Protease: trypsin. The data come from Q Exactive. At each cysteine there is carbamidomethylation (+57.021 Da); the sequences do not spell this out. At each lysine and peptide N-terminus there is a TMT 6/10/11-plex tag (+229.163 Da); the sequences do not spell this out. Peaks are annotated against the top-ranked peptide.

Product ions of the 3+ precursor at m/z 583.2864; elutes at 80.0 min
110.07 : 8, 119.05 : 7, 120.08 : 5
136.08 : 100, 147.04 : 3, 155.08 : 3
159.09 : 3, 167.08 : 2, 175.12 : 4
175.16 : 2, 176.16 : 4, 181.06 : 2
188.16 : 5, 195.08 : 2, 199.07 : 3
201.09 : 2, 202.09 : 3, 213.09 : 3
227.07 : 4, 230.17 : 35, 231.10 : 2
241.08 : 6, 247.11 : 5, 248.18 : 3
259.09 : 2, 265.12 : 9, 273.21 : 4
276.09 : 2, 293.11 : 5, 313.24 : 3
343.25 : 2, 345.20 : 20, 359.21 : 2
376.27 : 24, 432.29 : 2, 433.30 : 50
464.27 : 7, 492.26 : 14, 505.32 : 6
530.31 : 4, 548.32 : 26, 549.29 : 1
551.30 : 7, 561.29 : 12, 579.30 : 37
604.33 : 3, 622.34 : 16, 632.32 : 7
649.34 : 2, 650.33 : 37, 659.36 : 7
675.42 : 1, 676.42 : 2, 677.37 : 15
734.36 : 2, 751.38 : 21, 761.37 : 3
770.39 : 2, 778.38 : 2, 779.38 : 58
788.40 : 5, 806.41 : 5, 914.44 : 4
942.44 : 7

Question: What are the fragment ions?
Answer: y1 at 376.27, y2 at 433.30, y3 at 548.32, y4 at 677.37, y5 at 806.41, b1 at 345.20, b2 at 492.26, b3 at 579.30, b4 at 650.33, b5 at 779.38, b6 at 942.44, y3-H2O at 530.31, y4-H2O at 659.36, y5-H2O at 788.40, b3-H2O at 561.29, b4-H2O at 632.32, b5-H2O at 761.37, a2 at 464.27, a3 at 551.30, a4 at 622.34, a5 at 751.38, a6 at 914.44, int AE at 201.09, int EE-CO at 231.10, int EE-H2O at 241.08, int EE at 259.09, int EY-CO at 265.12, int EY at 293.11, imm(F) at 120.08, imm(Y) at 136.08, tag ion at 230.17

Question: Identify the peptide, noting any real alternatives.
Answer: DFSAEYEEDGK (prob. 0.99)

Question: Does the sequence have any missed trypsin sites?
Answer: Missed cleavages: none.

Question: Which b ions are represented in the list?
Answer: b1, b2, b3, b4, b5 and b6.

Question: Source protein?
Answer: Apolipoprotein B-100 (APOB, P04114), residues 3953 to 3963.